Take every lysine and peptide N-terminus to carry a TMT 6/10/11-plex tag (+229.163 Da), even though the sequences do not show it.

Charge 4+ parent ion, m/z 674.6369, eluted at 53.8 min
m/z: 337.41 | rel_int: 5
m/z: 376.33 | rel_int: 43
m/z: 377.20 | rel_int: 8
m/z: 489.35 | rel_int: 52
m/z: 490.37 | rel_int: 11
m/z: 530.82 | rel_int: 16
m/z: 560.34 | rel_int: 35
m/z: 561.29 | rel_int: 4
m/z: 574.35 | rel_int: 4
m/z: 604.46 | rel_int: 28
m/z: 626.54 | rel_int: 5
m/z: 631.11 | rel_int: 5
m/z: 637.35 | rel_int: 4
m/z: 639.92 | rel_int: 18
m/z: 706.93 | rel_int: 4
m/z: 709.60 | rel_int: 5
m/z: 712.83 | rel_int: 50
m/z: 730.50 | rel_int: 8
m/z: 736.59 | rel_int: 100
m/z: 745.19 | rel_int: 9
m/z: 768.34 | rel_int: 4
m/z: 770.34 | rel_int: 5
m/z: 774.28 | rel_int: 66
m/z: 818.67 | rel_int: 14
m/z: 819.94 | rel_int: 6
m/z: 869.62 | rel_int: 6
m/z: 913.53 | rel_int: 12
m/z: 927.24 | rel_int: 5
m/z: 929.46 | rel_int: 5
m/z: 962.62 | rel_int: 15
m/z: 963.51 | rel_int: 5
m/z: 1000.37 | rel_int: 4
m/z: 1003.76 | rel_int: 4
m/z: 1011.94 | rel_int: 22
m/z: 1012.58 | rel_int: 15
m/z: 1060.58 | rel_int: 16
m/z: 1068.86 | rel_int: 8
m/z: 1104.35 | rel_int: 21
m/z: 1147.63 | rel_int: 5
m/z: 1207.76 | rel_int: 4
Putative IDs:
1. IIGIN[+0.9840]GDFFANM[+15.9949]VVDAVLAIK, strong
PTMs: deamidation on N5 and oxidation on M12
Molecular formula: C119[13C]8H205N25[15N]2O34S
Monoisotopic mass: 2694.5072 Da
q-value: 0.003
From protein: T-complex protein 1 subunit alpha (TCP1, P17987)
Position in protein: 160-180
Organism: Homo sapiens
Precursor neutral mass: 2694.518 Da
Peak identities:
* 376.33 = y1
* 489.35 = y2
* 560.34 = y3
* 337.41 = y4(2+)
* 709.60 = y11(2+)
* 745.19 = y12(2+)
* 818.67 = y13(2+)
* 626.54 = b4
* 913.53 = b7
* 1060.58 = b8
* 530.82 = b8(2+)
* 1207.76 = b9
* 604.46 = b9(2+)
* 639.92 = b10(2+)
* 770.34 = b12(2+)
* 819.94 = b13(2+)
* 869.62 = b14(2+)
* 927.24 = b15(2+)
* 962.62 = b16(2+)
* 1011.94 = b17(2+)
* 1068.86 = b18(2+)
* 1104.35 = b19(2+)
* 377.20 = y1 13C
* 490.37 = y2 13C
* 561.29 = y3 13C

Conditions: The sample under study is from Homo sapiens. Peptides were produced with trypsin as the protease. Run on Orbitrap Fusion Lumos, fragmented with CID. Fragments were measured at unit resolution, so match them within 0.5 m/z.